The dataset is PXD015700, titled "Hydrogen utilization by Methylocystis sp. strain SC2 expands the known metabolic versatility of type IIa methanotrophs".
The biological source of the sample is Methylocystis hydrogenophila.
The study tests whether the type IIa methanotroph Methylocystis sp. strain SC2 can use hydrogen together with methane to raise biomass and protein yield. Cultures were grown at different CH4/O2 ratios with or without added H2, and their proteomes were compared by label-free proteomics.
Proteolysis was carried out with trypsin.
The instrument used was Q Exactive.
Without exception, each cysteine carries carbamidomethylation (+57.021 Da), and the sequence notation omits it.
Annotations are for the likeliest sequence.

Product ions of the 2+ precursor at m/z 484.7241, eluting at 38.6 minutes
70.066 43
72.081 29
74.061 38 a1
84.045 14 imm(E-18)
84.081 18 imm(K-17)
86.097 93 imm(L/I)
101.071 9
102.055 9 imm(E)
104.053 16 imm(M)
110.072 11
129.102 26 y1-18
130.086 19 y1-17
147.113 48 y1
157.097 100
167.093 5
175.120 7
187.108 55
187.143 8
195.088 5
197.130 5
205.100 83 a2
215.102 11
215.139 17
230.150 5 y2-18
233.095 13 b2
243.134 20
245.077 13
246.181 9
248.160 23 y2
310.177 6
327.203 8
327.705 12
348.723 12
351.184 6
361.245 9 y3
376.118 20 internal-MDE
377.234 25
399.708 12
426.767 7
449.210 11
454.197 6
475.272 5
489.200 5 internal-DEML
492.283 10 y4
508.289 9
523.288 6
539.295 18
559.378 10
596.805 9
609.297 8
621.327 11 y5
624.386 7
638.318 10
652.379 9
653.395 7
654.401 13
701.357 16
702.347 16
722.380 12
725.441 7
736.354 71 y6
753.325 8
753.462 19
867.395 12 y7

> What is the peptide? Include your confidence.
1. TMDEMLTK, 0.99

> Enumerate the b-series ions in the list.
b2.

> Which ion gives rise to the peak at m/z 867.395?
The annotation at m/z 867.395 is y7, which stands for the last 7 residues (MDEMLTK), charge 1+.